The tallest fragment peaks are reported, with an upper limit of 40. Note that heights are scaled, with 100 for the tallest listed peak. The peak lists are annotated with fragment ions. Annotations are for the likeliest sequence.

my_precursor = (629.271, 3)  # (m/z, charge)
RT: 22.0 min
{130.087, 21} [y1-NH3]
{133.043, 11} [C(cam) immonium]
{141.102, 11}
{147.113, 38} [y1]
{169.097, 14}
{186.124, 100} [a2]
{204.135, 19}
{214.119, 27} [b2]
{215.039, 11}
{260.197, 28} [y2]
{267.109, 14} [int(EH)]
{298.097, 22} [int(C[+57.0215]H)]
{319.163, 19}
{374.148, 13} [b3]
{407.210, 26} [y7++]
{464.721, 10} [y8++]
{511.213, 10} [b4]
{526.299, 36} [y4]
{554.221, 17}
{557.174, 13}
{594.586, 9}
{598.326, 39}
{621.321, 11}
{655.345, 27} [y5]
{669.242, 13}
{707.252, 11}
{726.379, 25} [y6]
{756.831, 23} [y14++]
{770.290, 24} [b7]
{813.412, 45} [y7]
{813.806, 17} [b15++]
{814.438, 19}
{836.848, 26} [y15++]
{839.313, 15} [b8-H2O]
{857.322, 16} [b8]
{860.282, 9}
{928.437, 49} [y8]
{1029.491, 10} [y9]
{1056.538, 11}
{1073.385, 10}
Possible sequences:
1. NVC[+57.0215]HGSDSTDSAEHEIK (0.99)
Modifications: carbamidomethylation on C3; Chemical formula: C74H116N24O32S; Theoretical neutral mass: 1884.7908 Da; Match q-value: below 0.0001; Protein: nucleoside-diphosphate kinase (Esi_0039_0135, D7G016); Residues: 106-122; Measured neutral mass: 1884.791 Da

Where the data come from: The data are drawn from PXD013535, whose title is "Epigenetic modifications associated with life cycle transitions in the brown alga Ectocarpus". Origin (species): Ectocarpus siliculosus. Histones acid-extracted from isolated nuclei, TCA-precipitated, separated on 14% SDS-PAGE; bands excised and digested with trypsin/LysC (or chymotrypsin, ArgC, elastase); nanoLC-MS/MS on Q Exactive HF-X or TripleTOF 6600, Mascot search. Experimental condition: strain: Ec32; material: histones from isolated nuclei; extract: acid-extracted histones, SDS-PAGE gel band, protease digest. Digestion: trypsin. Spectra were recorded on Q Exactive HF-X using HCD fragmentation.